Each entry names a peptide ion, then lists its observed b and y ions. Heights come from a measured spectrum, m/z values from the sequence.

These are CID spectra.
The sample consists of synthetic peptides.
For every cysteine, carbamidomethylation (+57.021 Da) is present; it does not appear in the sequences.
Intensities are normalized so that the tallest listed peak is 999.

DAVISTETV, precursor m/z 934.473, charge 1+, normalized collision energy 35
```
819.446/12 y8
817.394/999 b8
748.409/59 y7
716.346/762 b7
649.340/359 y6
587.304/109 b6
536.256/242 y5
486.256/150 b5
449.224/24 y4
399.224/143 b4
348.177/6 y3
286.140/52 b3
```

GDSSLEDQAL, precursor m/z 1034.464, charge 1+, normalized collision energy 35
```
903.369/999 b9
862.415/47 y8
832.332/415 b8
775.383/39 y7
704.273/118 b7
688.351/36 y6
589.246/78 b6
575.267/30 y5
460.204/14 b5
446.225/15 y4
347.120/1 b4
331.198/6 y3
```

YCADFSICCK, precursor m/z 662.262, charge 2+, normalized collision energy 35
```
1177.411/19 b9
1160.453/40 y9
1017.380/20 b8
1000.423/999 y8
929.386/380 y7
857.350/63 b7
814.359/323 y6
744.266/35 b6
667.290/220 y5
580.730/218 y9^2
580.258/218 y4
510.165/139 b4
500.715/1 y8^2
467.174/305 y3
465.196/7 y7^2
395.138/82 b3
334.149/2 y5^2
324.101/326 b2
307.143/151 y2
```

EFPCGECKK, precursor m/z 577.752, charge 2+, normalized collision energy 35
```
1025.454/11 y8
1008.391/35 b8
880.296/14 b7
878.386/276 y7
781.333/43 y6
720.266/33 b6
621.302/53 y5
591.223/7 b5
564.281/74 y4
534.202/66 b4
513.231/199 y8^2
504.699/51 b8^2
439.697/999 y7^2
435.238/45 y3
391.170/20 y6^2
374.171/10 b3
311.155/5 y5^2
277.118/37 b2
275.208/11 y2
```

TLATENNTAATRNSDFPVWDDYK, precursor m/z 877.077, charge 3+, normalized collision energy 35
```
1713.787/1 y14
1707.793/7 b16
1385.601/11 y11
1358.666/1 b13
1271.558/43 y10
1264.588/16 y22^2
1244.623/4 b12
1242.059/16 b22^2
1208.046/999 y21^2
1184.526/58 y9
1172.527/363 y20^2
1160.527/33 b21^2
1122.004/177 y19^2
1088.522/10 b11
1069.499/107 y8
1057.482/202 y18^2
1045.500/26 b19^2
1000.461/64 y17^2
987.474/12 b10
952.461/25 b18^2
943.439/73 y16^2
922.430/109 y7
916.437/15 b9
892.916/50 y15^2
857.397/112 y14^2
854.400/93 b16^2
845.400/151 b8
825.378/25 y6
821.878/84 y13^2
780.866/41 b15^2
771.355/98 y12^2
744.352/14 b7
726.309/46 y5
693.304/10 y11^2
679.837/20 b13^2
636.283/6 y10^2
630.309/10 b6
622.815/20 b12^2
592.767/2 y9^2
540.230/23 y4
535.253/15 y8^2
516.266/11 b5
461.719/19 y7^2
425.203/13 y3
413.193/5 y6^2
387.224/14 b4
310.176/29 y2
286.176/23 b3
```

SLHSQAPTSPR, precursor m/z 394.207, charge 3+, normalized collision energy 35
```
822.410/1 b8
628.341/5 y6
624.310/396 b6
557.304/350 y5
553.273/36 b5
490.749/36 y9^2
460.251/88 y4
455.225/26 b9^2
425.214/4 b4
422.220/6 y8^2
411.709/63 b8^2
361.185/98 b7^2
359.204/47 y3
338.182/19 b3
314.674/62 y6^2
312.659/528 b6^2
279.156/999 y5^2
272.172/34 y2
201.123/25 b2
180.106/6 y3^2
175.119/3 y1
```